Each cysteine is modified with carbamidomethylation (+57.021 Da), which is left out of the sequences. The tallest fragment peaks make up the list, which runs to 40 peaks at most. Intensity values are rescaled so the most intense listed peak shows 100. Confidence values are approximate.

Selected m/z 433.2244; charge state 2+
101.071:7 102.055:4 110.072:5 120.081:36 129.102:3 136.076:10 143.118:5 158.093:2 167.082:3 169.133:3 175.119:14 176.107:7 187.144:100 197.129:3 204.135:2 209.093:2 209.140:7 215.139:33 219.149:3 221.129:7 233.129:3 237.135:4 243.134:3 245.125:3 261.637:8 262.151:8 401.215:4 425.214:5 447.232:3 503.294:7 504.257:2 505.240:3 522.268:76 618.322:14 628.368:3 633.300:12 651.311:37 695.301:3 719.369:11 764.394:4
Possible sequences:
1) TLEPYSR | 0.99
Modified residues: none
Precursor error: +0.1 ppm
Intensity explained: 70%
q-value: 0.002
Source protein: Glutamine synthetase (glnA1, P9WN39)
Precursor neutral mass: 864.434 Da
Termini: one end was not made by the enzyme
Fragment annotation:
102.055 immonium E
136.076 immonium Y
158.093 y(1)-NH3
175.119 y(1)
187.144 a(2)
197.129 b(2)-H2O
215.139 b(2)
243.134 internal-LE
245.125 y(2)-NH3
261.637 y(4)++
262.151 y(2)
425.214 y(3)
504.257 y(4)-H2O
505.240 y(4)-NH3
522.268 y(4)
633.300 y(5)-H2O
651.311 y(5)
764.394 y(6)

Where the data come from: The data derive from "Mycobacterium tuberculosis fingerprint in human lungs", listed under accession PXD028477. Organisms in this study: Homo sapiens and Mycobacterium tuberculosis H37Rv. Sample conditions: material: exhaled breath condensate; extract: total protein, trypsin digest. The sample was digested using trypsin. The peptides were measured on Q Exactive HF-X.